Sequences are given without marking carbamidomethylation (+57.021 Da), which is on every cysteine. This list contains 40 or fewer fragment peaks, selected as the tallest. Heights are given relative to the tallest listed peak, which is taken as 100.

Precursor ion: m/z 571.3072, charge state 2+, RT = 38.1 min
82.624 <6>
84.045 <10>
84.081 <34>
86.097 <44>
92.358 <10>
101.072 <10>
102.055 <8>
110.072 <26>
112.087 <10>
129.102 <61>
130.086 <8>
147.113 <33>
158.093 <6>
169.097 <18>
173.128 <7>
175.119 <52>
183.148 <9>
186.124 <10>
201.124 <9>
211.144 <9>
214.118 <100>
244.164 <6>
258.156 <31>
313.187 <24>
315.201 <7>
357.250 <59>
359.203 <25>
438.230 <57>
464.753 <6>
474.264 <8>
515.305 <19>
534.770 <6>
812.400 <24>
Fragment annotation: 84.045: imm(Q-NH3), 101.072: imm(Q), 112.087: imm(R-NH3), 158.093: y_1-NH3, 175.119: y_1, 186.124: a_2, 214.118: b_2, 313.187: b_3, 359.203: y_3, 464.753: y_8++, 515.305: y_4, 812.400: y_7-NH3
Proposed peptides:
* VNVAQDRPSR (confidence 0.99)
Error: -0.1 ppm | Intensity explained: 39% | Bond coverage: 5 of 9 | Protein: RRM domain-containing protein (LOC100811487, A0A0R0JQU1) | Position in protein: 287-296 | Taxon: Glycine max | Observed mass: 1140.600 Da | Order not shown by the fragments: V1-N2, A4-D6, P8-S9

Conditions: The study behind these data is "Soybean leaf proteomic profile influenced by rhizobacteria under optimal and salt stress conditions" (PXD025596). Biological source: Glycine max. The sample: material: leaf; setting: growth chamber, vermiculite; time: 28 days after planting. Enzyme used for proteolysis: trypsin. Run on Q Exactive HF.